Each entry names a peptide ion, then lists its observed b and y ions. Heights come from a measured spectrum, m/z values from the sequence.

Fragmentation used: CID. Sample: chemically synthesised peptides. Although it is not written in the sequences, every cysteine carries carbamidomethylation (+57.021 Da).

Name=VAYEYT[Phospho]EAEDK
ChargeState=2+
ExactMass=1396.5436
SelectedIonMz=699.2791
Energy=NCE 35
m/z, abundance, Annotation
262.140, 8, y2
334.176, 7, b3
391.182, 8, y3
462.219, 14, y4
463.219, 15, b4
591.262, 11, y5
614.226, 100, y9^2
626.282, 9, b5
649.745, 15, y10^2
772.276, 17, y6
935.339, 33, y7
936.339, 14, b7
1007.376, 3, b8
1064.382, 7, y8
1136.418, 5, b9
1227.445, 22, y9
1251.445, 5, b10
1298.482, 2, y10

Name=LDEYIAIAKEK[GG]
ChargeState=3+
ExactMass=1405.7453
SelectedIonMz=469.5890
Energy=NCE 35
m/z, abundance, Annotation
229.118, 18, b2
261.156, 4, y1
295.169, 8, y4^2
351.711, 26, y5^2
358.161, 6, b3
387.229, 9, y6^2
390.198, 4, y2
443.771, 10, y7^2
509.284, 1, b9^2
518.293, 20, y3
521.224, 9, b4
525.303, 12, y8^2
573.806, 3, b10^2
589.330, 100, y4
634.308, 14, b5
647.338, 65, y10^2
702.414, 20, y5
705.345, 35, b6
773.452, 11, y6
818.429, 6, b7
886.536, 2, y7
1049.599, 1, y8

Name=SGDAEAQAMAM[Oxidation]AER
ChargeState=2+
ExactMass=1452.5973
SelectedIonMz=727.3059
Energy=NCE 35
m/z, abundance, Annotation
260.088, 6, b3
304.162, 11, y2
331.125, 11, b4
375.199, 23, y3
398.178, 3, y7^2
460.167, 29, b5
497.726, 6, y9^2
522.234, 42, y4
531.205, 32, b6
562.247, 8, y10^2
593.271, 100, y5
597.766, 11, y11^2
655.279, 8, y12^2
659.263, 35, b7
683.790, 32, y13^2
795.349, 94, y7
861.341, 32, b9
923.407, 85, y8
932.378, 25, b10
994.444, 86, y9
1079.413, 26, b11
1123.487, 23, y10
1150.450, 12, b12
1194.524, 3, y11
1279.493, 23, b13

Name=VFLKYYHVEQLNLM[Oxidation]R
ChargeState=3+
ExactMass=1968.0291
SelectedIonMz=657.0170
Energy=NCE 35
m/z, abundance, Annotation
244.665, 3, b4^2
247.144, 32, b2
275.144, 3, y4^2
322.154, 5, y2
326.197, 1, b5^2
331.686, 1, y5^2
360.228, 15, b3
395.716, 4, y6^2
407.729, 7, b6^2
435.238, 10, y3
476.258, 66, b7^2
488.323, 5, b4
509.771, 19, y8^2
525.792, 51, b8^2
549.281, 44, y4
578.301, 15, y9^2
590.313, 33, b9^2
651.386, 19, b5
662.365, 5, y5
710.885, 19, b11^2
741.364, 35, y11^2
767.906, 11, b12^2
790.424, 39, y6
805.411, 65, y12^2
814.450, 11, b6
824.448, 5, b13^2
861.953, 100, y13^2
897.966, 5, b14^2
919.467, 63, y7
935.488, 22, y14^2
951.509, 33, b7
1018.535, 16, y8
1050.577, 9, b8
1155.594, 5, y9

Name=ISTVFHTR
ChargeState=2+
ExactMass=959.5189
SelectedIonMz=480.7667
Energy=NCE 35
m/z, abundance, Annotation
175.119, 14, y1
201.123, 14, b2
276.167, 17, y2
280.651, 7, y4^2
302.171, 4, b3
330.185, 7, y5^2
343.187, 1, b6^2
380.709, 100, y6^2
393.711, 4, b7^2
401.239, 9, b4
413.226, 33, y3
424.225, 87, y7^2
548.308, 3, b5
560.294, 99, y4
659.362, 33, y5
685.367, 14, b6
760.410, 48, y6
786.414, 6, b7
847.442, 14, y7

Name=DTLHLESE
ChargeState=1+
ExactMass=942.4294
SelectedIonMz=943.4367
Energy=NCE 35
m/z, abundance, Annotation
364.135, 2, y3
467.225, 37, b4
477.219, 2, y4
580.309, 61, b5
614.278, 29, y5
709.352, 100, b6
727.362, 10, y6
796.384, 81, b7
828.410, 21, y7

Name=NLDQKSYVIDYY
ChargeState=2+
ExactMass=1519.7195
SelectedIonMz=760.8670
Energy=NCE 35
m/z, abundance, Annotation
228.134, 3, b2
343.161, 2, b3
345.145, 24, y2
460.171, 17, y3
471.220, 5, b4
474.743, 4, b8^2
531.285, 7, b9^2
573.255, 17, y4
588.798, 67, b10^2
589.790, 2, y9^2
599.315, 6, b5
647.304, 9, y10^2
670.330, 100, b11^2
672.324, 9, y5
686.347, 6, b6
703.846, 2, y11^2
835.387, 4, y6
849.410, 11, b7
922.419, 3, y7
948.479, 46, b8
1050.514, 4, y8
1061.563, 77, b9
1176.589, 44, b10
1178.573, 4, y9
1293.600, 12, y10
1339.653, 3, b11

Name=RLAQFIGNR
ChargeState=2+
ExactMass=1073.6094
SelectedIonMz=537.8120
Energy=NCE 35
m/z, abundance, Annotation
175.119, 33, y1
341.230, 17, b3
346.183, 17, y3
459.267, 25, y4
469.288, 42, b4
606.336, 25, y5
616.357, 50, b5
729.441, 100, b6
734.394, 17, y6
786.462, 33, b7
805.432, 58, y7
900.505, 75, b8
918.516, 92, y8

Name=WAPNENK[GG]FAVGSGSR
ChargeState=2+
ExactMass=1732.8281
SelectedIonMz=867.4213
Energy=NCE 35
m/z, abundance, Annotation
406.204, 1, y4
463.226, 10, y5
562.294, 4, y6
633.331, 5, y7
738.863, 100, y13^2
774.382, 3, y14^2
780.400, 5, y8
954.443, 2, b7
1022.538, 2, y9
1101.511, 1, b8
1136.581, 3, y10
1172.548, 2, b9
1265.623, 1, y11
1271.617, 4, b10
1476.719, 2, y13